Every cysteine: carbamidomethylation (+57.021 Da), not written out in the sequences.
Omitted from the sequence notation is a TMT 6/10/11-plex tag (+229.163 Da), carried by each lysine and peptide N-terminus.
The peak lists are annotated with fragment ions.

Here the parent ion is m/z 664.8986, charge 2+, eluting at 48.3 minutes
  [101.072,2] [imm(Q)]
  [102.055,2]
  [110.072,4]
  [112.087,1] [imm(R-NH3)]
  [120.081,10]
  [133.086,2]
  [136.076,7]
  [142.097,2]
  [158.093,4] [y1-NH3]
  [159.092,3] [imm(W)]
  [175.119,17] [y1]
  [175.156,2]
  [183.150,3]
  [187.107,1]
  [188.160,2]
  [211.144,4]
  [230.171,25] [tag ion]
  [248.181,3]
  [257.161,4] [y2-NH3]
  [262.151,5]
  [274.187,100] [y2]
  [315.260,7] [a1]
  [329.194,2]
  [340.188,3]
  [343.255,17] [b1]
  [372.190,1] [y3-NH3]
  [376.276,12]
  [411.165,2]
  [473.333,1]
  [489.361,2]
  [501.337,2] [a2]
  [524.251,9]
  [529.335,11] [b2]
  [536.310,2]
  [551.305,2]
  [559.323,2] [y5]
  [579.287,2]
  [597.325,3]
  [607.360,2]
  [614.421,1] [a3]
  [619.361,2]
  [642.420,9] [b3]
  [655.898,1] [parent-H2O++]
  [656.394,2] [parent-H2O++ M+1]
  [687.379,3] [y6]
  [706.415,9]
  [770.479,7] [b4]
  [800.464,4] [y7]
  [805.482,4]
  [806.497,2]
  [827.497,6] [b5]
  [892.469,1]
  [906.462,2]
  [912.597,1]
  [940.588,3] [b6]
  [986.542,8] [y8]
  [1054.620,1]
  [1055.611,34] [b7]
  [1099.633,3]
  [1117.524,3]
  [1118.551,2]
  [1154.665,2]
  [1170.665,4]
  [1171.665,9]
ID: LWLQGIDVR
Posterior probability: 0.99
Close rivals: none in contention
Elemental formula: C59[13C]4H102N15[15N]O15
Mass error: +0.9 ppm
Matched intensity: 67%
Backbone bonds with an ion: 8 of 8
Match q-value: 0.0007
Source protein: protein-tyrosine-phosphatase (Ptprm, A0A0G2K8V0)
Residues: 218-226
Organism: Rattus norvegicus
Observed mass: 1327.783 Da
Residues whose order the peaks leave open: none

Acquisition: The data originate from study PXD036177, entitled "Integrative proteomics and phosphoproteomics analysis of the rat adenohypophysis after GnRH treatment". Biological source: Rattus norvegicus. The sample: material: adenohypophysis; multiplexed conditions: negative control and GnRH (gonadorelin) treated. Digestion protease: trypsin. How were the spectra acquired? On Q Exactive HF, using HCD.